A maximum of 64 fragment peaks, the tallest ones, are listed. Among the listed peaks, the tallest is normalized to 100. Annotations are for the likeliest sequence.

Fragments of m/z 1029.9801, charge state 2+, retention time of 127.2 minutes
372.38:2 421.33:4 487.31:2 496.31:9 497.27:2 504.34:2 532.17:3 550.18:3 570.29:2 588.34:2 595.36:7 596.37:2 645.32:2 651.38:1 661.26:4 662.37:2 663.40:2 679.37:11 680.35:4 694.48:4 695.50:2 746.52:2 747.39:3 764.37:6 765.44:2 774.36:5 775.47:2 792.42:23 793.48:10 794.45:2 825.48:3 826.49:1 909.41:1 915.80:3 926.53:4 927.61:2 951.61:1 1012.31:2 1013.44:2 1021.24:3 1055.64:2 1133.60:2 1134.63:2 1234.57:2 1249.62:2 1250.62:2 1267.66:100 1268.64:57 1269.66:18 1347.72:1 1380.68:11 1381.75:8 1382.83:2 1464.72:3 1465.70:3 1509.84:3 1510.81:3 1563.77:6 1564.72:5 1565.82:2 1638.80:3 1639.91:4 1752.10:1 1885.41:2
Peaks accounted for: 496.31 is y4; 595.36 is y5 +V; 694.48 is y6 +V; 825.48 is y7 +M; 926.53 is y8 +T; 1267.66 is y11 +PDE; 1380.68 is y12 +I; 1509.84 is y13 +E; 1638.80 is y14 +E; 550.18 is b4; 679.37 is b5 +E; 792.42 is b6 +I; 1133.60 is b9 +PDE; 1234.57 is b10 +T; 1464.72 is b12 +MV; 1563.77 is b13 +V; 1249.62 is y11-18; 532.17 is b4-18; 661.26 is b5-18; 774.36 is b6-18; 764.37 is a6; 1021.24 is precursor-18^2; 497.27 is y4 iso1; 596.37 is y5 iso1; 662.37 is b5-18 iso1; 680.35 is b5 iso1; 695.50 is y6 iso1; 775.47 is b6-18 iso1; 793.48 is b6 iso1; 826.49 is y7 iso1; 927.61 is y8 iso1; 1134.63 is b9 iso1; 1268.64 is y11 iso1; 1381.75 is y12 iso1; 1465.70 is b12 iso1; 1510.81 is y13 iso1; 1564.72 is b13 iso1; 1639.91 is y14 iso1
Interpretation: C[Carbamidomethyl]FIEEIPDETMVVGTYR (0.99)
Modified residues: carbamidomethylation on C1; Elemental formula: C90H139N21O30S2; Precursor mass error: +0.9 ppm; Share of listed intensity explained: 84%; Bond coverage: 9 of 16; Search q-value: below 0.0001; Source protein: GOLD domain-containing protein (A0A8W8IHB1); Residues whose order the peaks leave open: C1-I3, P7-E9, G14-R17

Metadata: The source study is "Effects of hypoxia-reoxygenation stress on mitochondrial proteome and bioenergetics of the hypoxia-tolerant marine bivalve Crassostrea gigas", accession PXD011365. The sample analysed here came from Magallana gigas. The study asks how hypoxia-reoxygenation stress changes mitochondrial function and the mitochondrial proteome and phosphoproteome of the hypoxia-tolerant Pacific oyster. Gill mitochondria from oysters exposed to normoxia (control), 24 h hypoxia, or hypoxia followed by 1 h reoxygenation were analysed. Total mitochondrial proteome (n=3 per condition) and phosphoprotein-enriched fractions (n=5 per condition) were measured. The sample: material: gill mitochondria; extract: phosphoprotein-enriched mitochondrial proteins. Proteins were proteolysed with trypsin. For these spectra the fragmentation method was CID. MS2 resolution: low (0.5 m/z tolerance).